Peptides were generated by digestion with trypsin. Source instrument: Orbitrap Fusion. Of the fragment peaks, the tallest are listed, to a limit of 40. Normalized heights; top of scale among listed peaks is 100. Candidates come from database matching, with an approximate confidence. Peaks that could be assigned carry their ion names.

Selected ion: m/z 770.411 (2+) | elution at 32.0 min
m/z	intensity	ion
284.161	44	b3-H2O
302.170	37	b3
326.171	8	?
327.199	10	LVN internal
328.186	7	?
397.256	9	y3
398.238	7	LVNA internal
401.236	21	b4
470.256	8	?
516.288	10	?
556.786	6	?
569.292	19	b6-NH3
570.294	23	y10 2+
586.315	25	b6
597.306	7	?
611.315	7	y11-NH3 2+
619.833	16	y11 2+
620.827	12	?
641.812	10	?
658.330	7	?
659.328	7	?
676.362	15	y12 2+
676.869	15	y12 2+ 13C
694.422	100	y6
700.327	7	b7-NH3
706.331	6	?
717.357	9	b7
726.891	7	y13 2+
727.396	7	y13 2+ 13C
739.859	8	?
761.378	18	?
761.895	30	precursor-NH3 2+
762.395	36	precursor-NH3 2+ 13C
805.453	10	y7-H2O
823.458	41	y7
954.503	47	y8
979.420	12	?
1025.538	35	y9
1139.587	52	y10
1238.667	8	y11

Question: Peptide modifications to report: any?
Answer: Nope.

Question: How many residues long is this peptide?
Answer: 14 residues.

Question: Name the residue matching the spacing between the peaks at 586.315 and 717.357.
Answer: The residue mass of methionine (M) is 131.040, which matches the gap of 131.042.

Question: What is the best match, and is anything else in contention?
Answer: STLVNAMEPSLHLK
Conf.: very strong, 99%

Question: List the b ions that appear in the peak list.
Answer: b3, b4, b6 and b7.

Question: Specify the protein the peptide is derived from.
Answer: Small ribosomal subunit biogenesis GTPase RsgA (rsgA, A0A444W003, Flavobacterium anhuiense), residues 190 to 203.

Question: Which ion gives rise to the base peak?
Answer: m/z 694.422 = y6; the last 6 residues (PSLHLK), charge 1+.

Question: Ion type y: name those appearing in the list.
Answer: y3, y6, y7, y8, y9, y10, y11, y12 and y13.